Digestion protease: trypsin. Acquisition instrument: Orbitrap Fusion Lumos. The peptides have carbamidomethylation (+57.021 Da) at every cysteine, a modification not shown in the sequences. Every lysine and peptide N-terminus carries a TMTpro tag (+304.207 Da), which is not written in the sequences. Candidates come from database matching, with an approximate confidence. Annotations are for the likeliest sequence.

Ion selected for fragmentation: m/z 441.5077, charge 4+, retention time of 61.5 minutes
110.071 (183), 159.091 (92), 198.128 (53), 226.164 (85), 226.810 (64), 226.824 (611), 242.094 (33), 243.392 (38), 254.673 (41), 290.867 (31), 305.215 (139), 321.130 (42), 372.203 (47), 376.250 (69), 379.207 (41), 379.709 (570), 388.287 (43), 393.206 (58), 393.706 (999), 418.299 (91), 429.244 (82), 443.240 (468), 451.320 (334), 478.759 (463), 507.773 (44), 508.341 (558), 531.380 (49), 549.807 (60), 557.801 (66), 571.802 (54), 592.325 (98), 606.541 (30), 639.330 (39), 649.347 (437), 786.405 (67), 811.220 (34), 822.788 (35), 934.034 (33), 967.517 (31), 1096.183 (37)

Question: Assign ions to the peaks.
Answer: 451.32 [y1 +K], 226.16 [y1++], 508.34 [y2 +G], 254.67 [y2++], 376.25 [b1 +A], 592.33 [b3 +TD], 649.35 [b4 +G], 786.41 [b5 +H], 393.71 [b5++], 443.24 [b6++ +V], 478.76 [b7++ +A], 571.80 [b8++ +W], 110.07 [H immonium], 159.09 [W immonium], 305.22 [cleaved tag]

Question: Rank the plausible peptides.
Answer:
* ATDGHVAWLGK (confident, 99%)

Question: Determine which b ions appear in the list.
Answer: b1, b3, b4, b5, b6, b7 and b8.

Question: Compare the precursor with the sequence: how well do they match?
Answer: m/z (calc) = 441.5079; error = -0.3 ppm.